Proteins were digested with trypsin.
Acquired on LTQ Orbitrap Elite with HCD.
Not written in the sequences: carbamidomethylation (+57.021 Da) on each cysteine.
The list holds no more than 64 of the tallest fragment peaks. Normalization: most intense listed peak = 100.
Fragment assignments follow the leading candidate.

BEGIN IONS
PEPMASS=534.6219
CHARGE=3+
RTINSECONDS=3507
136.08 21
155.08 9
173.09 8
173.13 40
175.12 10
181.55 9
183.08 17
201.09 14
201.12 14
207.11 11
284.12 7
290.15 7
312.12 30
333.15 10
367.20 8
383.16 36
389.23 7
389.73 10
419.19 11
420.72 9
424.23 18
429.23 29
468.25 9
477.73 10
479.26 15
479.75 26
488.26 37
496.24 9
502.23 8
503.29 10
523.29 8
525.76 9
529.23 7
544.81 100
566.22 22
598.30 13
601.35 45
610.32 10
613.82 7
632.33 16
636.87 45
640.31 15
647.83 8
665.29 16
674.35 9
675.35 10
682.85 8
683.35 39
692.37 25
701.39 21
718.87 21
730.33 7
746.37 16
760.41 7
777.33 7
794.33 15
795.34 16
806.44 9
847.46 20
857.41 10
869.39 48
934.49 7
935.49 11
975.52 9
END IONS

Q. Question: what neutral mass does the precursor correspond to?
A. (m/z − 1.00728) × 3 = 1600.844 Da.

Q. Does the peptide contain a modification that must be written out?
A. No modifications to list.

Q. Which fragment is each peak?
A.
| m/z | ion |
|---|---|
| 175.12 | y1 +R |
| 847.46 | y7 |
| 424.23 | y7²⁺ |
| 975.52 | y8 +Q |
| 488.26 | y8²⁺ |
| 544.81 | y9²⁺ +I |
| 601.35 | y10²⁺ +L |
| 636.87 | y11²⁺ +A |
| 701.39 | y12²⁺ +E |
| 201.09 | b2 +EA |
| 479.26 | y8-H2O²⁺ |
| 479.75 | y8-NH3²⁺ |
| 183.08 | b2-H2O |
| 312.12 | b3-H2O |
| 383.16 | b4-H2O |
| 496.24 | b5-H2O |
| 173.09 | a2 |
| 173.13 | int LS-CO |
| 201.12 | int LS |

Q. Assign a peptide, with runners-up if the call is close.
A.
- EAEALIQSEQLSKR (very high, 99%)

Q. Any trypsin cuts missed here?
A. Cleavage was missed after K13, for a total of 1.